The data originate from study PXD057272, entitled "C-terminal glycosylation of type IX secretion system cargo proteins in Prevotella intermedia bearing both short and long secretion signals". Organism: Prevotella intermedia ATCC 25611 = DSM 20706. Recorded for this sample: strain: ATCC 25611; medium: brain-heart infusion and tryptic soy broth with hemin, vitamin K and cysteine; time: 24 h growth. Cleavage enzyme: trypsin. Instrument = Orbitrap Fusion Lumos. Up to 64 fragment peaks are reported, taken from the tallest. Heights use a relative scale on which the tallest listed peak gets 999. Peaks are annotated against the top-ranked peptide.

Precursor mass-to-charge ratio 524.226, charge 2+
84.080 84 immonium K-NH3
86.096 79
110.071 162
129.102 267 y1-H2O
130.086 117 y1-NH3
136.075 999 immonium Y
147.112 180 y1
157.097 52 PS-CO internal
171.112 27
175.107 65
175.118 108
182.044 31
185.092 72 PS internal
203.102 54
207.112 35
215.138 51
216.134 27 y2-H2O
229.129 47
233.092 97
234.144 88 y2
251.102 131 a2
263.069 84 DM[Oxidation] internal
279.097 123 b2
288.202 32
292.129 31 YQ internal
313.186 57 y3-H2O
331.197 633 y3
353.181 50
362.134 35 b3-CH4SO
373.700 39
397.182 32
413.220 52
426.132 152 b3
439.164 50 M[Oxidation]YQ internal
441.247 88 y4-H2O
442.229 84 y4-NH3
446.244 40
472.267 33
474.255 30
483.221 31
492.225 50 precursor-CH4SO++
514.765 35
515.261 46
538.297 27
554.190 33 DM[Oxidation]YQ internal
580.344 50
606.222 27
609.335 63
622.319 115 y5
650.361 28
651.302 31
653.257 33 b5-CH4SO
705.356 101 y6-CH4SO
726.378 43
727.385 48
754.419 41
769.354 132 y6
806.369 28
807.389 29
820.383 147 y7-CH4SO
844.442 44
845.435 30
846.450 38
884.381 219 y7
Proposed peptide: YDM[Oxidation]YQPSK (0.99)
Elemental formula: C46H66N10O16S
Theoretical neutral mass: 1046.4379 Da
Intensity explained: 71%
Bonds covered: 6 of 7
Measured neutral mass: 1046.437 Da
Order taken from the database: Y4-Q5